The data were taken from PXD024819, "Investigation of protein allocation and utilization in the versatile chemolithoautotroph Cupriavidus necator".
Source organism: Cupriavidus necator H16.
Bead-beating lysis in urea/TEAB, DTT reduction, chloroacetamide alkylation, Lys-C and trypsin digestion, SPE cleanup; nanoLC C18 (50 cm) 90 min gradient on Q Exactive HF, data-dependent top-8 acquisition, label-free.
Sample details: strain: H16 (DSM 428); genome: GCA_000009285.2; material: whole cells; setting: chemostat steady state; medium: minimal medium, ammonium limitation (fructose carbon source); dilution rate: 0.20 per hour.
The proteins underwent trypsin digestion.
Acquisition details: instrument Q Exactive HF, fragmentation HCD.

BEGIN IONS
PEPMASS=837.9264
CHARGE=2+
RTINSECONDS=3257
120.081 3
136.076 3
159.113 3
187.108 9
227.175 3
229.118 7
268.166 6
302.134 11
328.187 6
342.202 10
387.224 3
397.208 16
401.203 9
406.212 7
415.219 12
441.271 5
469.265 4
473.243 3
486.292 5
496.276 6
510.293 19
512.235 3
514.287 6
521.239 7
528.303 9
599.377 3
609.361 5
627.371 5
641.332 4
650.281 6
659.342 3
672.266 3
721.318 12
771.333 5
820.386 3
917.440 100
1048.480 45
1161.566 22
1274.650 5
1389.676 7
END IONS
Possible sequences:
- VSVDLLMPVAEDC(+57.02)VK	near certain, 99%
Mods: carbamidomethylation on C13
Monoisotopic mass: 1673.8368 Da
Precursor error: +0.8 ppm
Matched intensity: 87%
Bond coverage: 11 of 14
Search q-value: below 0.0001
Species: Cupriavidus necator
Observed mass: 1673.838 Da
Order not shown by the fragments: V1-S2, C13-K15
Fragment annotation:
406.212,y3
521.239,y4
650.281,y5
721.318,y6
820.386,y7
917.440,y8
1048.480,y9
1161.566,y10
1274.650,y11
1389.676,y12
187.108,b2
401.203,b4
514.287,b5
627.371,b6
268.166,b3-H2O
496.276,b5-H2O
609.361,b6-H2O
159.113,a2
486.292,a5
599.377,a6
227.175,LL internal
229.118,DL internal
302.134,SVD internal
328.187,VDL internal
342.202,DLL internal
397.208,PVAE internal
415.219,SVDL internal
441.271,VDLL internal
473.243,DLLM internal
512.235,PVAED internal
672.266,PVAEDC(+57.02) internal